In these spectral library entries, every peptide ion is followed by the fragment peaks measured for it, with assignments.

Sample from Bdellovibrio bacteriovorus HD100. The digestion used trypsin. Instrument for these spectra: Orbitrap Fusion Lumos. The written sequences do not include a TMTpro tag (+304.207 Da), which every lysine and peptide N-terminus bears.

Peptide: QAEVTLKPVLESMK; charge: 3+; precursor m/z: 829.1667
689.93	999 (b7 2+)
1107.64	928 (y7)
1164.68	799
1163.18	752
226.82	582
305.21	376 (intact tag)
1162.68	361
433.27	349 (b1)
669.39	342 (y3)
451.32	318 (y1)
732.42	307 (b4)
798.43	283 (y4)
633.35	272 (b3)
946.55	246 (b6)
787.99	233 (b9 2+)
911.52	227 (y5)
388.29	217
833.47	217 (b5)
230.17	207
2171.23	188
675.94	179
1221.72	170
770.47	148 (y8 2+)
1378.85	141 (b7)
504.31	133 (b2)
1218.72	132
1027.11	132 (y13 2+)
689.43	123
582.36	119 (y2)
1217.72	118
844.53	111 (b10 2+)
909.06	110 (b11 2+)
2165.21	106
928.54	105 (b6-H2O)
963.58	102
1156.17	102
877.54	100 (y10 2+)
927.07	95 (y11 2+)
233.18	94
1010.59	90 (y6)
2163.21	85
952.57	79 (b12 2+)
1091.14	77
1018.09	71 (b13 2+)
773.99	65
827.02	63 (y9 2+)
232.18	63
405.28	60 (a1)
815.46	59 (b5-H2O)
1539.94	59 (y8)
2175.24	56
704.43	56 (a4)
823.50	56 (prec-NH3 3+)
1089.63	55 (y7-H2O)
1656.97	51
1659.95	50
1593.94	48
461.30	47
1754.06	47 (y10)
619.41	46
1414.83	45
1059.07	43
745.26	43
647.44	37 (internal-TLK)
Est. probability: 99%

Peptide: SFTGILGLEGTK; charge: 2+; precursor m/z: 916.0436
1670.95	999
810.47	922 (b5)
908.54	822 (y6)
226.81	812
923.55	720 (b6)
697.38	709 (b4)
1021.62	668 (y7)
609.39	648 (y3)
1673.95	646
226.83	641
1675.96	590
1669.94	589
980.57	586 (b7)
392.25	527 (b1)
738.43	516 (y4)
782.47	446 (a5)
451.32	385 (y1)
539.31	357 (b2)
640.36	336 (b3)
1093.65	326 (b8)
1222.70	321 (b9)
907.04	319 (prec-H2O 2+)
552.36	318 (y2)
1191.72	313 (y9)
305.21	309 (intact tag)
1292.76	254 (y10)
851.51	246 (y5)
230.17	228
1380.77	192 (b11)
1652.93	148
1601.93	144
233.18	144
1279.71	131
1526.87	127
511.32	126 (y7 2+)
745.37	117
1655.96	107
1003.61	103 (y7-H2O)
569.53	97
526.12	94
962.57	92 (b7-H2O)
927.43	89
666.96	86
550.40	77
Est. probability: 99%